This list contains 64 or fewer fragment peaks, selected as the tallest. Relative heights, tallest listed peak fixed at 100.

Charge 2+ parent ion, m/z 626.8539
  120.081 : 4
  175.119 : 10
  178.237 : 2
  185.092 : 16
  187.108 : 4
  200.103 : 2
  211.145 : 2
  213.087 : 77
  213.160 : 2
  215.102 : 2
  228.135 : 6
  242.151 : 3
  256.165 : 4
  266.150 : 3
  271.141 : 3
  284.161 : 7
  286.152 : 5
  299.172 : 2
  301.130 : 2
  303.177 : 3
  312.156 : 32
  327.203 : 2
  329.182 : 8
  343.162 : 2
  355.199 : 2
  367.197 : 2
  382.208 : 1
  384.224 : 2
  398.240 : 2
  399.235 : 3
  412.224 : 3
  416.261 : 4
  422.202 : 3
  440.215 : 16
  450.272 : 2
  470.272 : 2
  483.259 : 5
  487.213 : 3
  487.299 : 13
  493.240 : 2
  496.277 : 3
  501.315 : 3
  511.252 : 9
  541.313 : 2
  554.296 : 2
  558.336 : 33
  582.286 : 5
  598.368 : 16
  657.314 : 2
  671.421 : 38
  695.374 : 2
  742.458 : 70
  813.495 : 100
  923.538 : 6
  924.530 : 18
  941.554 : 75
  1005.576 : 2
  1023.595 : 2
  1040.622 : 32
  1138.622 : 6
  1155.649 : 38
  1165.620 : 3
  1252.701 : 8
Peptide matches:
  PDVQAALAALQR - 0.99
Explained intensity: 90%
Backbone bonds with an ion: 11 of 11
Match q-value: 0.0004
Protein match: Spectrin alpha chain isoform X1 (LOC113494614, A0A7E5VKL6)
Protein's organism: Trichoplusia ni
Precursor neutral mass: 1251.693 Da
Cleavage: one end was not made by the enzyme
Identified fragments: 813.495 is y8 | 213.087 is b2 | 941.554 is y9 | 742.458 is y7 | 671.421 is y6 | 1155.649 is y11 | 558.336 is y5 | 312.156 is b3 | 1040.622 is y10 | 924.530 is y9-NH3 | 440.215 is b4 | 185.092 is a2 | 487.299 is y4 | 175.119 is y1 | 511.252 is b5 | 1252.701 is precursor | 284.161 is a3 | 1138.622 is y11-NH3 | 228.135 is int. VQ | 582.286 is b6 | 286.152 is y2-NH3 | 483.259 is a5 | 416.261 is y3 | 187.108 is int. DV-CO | 256.165 is int. AAL | 422.202 is b4-H2O | 303.177 is y2 | 271.141 is int. QAA | 242.151 is int. LQ | 399.235 is y3-NH3 | 327.203 is int. AALA | 554.296 is a6 | 493.240 is b5-H2O | 299.172 is int. VQA | 1023.595 is y10-NH3 | 200.103 is int. QA | 541.313 is y5-NH3 | 470.272 is y4-NH3 | 384.224 is int. QAAL | 343.162 is int. DVQ | 215.102 is int. DV | 695.374 is b7

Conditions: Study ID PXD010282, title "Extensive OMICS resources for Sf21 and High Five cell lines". Species in the dataset: Spodoptera frugiperda and Trichoplusia ni. Sample conditions: strain: High Five; material: cells; extract: tryptic peptides, high pH reversed-phase prefractionated; method: MaxQuant Andromeda peak list, HCD FTMS. Proteins were subjected to digestion with trypsin. These are deconvoluted peaks, so an ion of higher charge, the precursor included, can appear at its 1+ m/z.